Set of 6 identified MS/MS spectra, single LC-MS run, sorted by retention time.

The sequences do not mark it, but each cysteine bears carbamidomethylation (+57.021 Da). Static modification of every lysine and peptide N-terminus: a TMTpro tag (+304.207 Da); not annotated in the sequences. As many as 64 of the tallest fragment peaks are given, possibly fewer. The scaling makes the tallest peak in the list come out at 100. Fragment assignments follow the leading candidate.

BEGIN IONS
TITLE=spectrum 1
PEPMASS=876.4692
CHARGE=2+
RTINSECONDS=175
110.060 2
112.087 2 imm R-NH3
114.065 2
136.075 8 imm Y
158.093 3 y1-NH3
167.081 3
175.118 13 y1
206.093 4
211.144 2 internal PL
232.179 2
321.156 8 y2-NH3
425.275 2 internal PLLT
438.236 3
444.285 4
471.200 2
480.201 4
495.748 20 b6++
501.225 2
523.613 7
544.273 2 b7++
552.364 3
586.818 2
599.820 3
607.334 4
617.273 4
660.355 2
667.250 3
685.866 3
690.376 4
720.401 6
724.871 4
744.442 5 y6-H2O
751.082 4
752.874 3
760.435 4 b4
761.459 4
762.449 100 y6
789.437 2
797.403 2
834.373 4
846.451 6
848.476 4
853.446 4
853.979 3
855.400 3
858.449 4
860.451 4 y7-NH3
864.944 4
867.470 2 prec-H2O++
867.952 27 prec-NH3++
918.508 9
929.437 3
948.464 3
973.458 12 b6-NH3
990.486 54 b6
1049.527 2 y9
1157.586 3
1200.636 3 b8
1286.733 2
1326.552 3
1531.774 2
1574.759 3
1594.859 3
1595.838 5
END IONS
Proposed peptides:
  RQNGDDPLLTYR, probability 99%

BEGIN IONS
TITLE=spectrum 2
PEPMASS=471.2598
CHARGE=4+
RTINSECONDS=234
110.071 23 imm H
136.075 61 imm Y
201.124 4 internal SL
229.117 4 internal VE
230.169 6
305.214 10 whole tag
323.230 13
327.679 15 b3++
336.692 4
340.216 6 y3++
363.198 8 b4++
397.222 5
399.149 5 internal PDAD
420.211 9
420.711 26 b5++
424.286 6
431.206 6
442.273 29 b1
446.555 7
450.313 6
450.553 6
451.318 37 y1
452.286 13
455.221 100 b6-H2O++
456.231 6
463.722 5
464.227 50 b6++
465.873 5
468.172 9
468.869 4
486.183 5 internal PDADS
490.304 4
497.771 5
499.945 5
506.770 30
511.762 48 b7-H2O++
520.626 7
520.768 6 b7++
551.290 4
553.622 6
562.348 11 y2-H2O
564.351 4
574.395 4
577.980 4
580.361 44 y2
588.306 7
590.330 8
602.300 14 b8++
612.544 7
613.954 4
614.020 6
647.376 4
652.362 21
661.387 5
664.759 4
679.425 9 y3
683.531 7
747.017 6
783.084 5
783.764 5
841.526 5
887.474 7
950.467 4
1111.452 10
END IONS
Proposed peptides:
  HPDADSLYVEK, probability 99%

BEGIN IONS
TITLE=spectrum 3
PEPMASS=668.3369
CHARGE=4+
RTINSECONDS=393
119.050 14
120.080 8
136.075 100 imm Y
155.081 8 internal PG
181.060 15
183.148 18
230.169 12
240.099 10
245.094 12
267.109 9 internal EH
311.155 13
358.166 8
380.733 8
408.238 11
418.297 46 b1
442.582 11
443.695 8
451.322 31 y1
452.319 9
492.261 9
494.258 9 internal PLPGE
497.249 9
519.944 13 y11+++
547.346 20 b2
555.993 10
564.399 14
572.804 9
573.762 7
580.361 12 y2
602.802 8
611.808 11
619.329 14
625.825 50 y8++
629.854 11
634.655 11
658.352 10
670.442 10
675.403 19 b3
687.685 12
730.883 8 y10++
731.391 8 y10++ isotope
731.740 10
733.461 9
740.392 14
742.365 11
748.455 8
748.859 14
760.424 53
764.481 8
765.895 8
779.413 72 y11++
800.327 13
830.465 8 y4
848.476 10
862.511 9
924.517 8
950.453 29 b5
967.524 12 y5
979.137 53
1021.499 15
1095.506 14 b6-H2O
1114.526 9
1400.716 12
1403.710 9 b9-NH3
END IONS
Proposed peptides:
  IEQCDYPPLPGEHYSEK, probability 99%

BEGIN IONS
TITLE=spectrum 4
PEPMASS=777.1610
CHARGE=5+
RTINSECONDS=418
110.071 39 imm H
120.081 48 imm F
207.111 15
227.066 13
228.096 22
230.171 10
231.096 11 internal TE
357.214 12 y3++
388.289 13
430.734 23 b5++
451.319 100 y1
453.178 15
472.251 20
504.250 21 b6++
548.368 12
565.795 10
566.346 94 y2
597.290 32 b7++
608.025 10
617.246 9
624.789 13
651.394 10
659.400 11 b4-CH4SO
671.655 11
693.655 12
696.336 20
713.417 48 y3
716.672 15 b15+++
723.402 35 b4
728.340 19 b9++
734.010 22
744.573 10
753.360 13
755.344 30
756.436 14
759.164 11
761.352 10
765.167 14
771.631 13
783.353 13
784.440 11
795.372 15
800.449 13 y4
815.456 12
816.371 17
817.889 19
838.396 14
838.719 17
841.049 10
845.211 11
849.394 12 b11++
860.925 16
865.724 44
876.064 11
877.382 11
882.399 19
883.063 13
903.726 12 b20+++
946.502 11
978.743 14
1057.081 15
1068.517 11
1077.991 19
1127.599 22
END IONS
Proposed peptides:
  M[+15.9949]TVAHM[+15.9949]WFDNQIHEADTTEDQSGTSFDK, probability 90%

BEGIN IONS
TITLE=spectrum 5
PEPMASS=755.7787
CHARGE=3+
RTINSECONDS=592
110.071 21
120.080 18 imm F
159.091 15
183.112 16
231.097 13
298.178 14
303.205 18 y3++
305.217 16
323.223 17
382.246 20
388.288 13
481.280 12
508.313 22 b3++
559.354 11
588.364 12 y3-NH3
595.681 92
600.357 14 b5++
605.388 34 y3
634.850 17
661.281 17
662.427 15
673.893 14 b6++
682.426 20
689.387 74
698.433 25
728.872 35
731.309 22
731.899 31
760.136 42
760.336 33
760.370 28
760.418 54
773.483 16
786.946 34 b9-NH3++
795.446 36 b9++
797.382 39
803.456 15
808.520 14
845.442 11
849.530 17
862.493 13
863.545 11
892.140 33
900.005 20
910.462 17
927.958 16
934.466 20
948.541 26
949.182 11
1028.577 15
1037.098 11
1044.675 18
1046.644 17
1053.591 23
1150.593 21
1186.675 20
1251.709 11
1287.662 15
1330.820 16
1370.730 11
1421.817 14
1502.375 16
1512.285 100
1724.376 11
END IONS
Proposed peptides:
  FKMPSFGVSAPGK, probability 90%

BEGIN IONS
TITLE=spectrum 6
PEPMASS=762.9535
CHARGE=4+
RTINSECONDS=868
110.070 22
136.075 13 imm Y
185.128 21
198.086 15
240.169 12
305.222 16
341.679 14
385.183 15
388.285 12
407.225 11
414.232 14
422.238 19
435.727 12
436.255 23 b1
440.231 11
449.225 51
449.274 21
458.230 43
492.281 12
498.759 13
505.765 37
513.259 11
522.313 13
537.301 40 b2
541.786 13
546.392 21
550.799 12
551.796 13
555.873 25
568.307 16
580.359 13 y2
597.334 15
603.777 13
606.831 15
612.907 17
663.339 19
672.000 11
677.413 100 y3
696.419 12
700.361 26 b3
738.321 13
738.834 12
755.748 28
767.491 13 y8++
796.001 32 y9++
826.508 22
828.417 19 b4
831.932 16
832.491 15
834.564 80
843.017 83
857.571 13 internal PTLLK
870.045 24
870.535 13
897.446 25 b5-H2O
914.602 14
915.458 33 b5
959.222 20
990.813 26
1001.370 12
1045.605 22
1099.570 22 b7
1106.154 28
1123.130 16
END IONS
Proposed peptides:
  MTYQSIAIVFGPTLLKPEK, probability 99%

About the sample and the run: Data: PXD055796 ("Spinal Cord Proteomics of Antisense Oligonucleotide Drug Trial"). The sample was sourced from Homo sapiens. Experimental condition: run type: fraction series; material: spinal cord tissue; extract: high-pH reversed-phase peptide fraction; fraction: 60. Protease: trypsin. The instrument in this experiment was Orbitrap Astral; ions were fragmented by HCD.